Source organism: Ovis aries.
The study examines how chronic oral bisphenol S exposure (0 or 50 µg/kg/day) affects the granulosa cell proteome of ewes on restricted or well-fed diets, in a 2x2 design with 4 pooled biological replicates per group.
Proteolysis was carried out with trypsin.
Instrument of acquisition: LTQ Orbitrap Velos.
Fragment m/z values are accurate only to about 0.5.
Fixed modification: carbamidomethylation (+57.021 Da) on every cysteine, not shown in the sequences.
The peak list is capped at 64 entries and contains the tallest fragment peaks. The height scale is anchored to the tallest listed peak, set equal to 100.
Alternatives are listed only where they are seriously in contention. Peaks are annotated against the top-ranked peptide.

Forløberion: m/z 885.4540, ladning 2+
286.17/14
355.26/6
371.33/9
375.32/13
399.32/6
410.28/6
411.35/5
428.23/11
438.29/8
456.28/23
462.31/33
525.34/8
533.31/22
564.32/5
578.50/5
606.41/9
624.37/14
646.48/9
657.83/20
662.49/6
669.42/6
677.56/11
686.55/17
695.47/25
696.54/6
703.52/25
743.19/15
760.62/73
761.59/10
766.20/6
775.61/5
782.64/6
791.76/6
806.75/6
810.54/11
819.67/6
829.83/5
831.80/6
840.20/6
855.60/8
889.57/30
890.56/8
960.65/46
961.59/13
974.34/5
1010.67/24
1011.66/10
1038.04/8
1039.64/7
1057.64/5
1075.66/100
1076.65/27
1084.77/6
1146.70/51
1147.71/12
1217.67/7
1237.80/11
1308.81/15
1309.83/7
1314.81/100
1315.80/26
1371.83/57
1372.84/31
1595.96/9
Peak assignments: 375.32 = y3; 462.31 = y4; 533.31 = y5; 646.48 = y6; 703.52 = y7; 760.62 = y8; 889.57 = y9; 960.65 = y10; 1075.66 = y11; 1146.70 = y12; 1217.67 = y13; 1314.81 = y14; 657.83 = y14^2; 1371.83 = y15; 743.19 = y16^2; 286.17 = b3; 399.32 = b4; 456.28 = b5; 624.37 = b7; 695.47 = b8; 810.54 = b9; 1010.67 = b11; 1237.80 = b14; 1308.81 = b15; 1595.96 = b18; 1057.64 = y11-H2O; 438.29 = b5-H2O; 606.41 = b7-H2O; 371.33 = a4; 525.34 = a6; 1039.64 = a12; 677.56 = b8-H2O or y15-H2O^2; 686.55 = y15^2 or y7-NH3; 696.54 = b8 isotope; 761.59 = y8 isotope; 890.56 = y9 isotope; 961.59 = y10 isotope; 1011.66 = b11 isotope; 1076.65 = y11 isotope; 1147.71 = y12 isotope; 1309.83 = b15 isotope; 1315.80 = y14 isotope; 1372.84 = y15 isotope
Putative IDs:
- VADLGPAADAEGGLASTVR | 0.99
Theoretical neutral mass: 1768.8955 Da
Mass error: -1.2 ppm
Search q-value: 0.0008
Measured neutral mass: 1768.893 Da
Order not fixed by the main ion series: V1-D3, T17-V18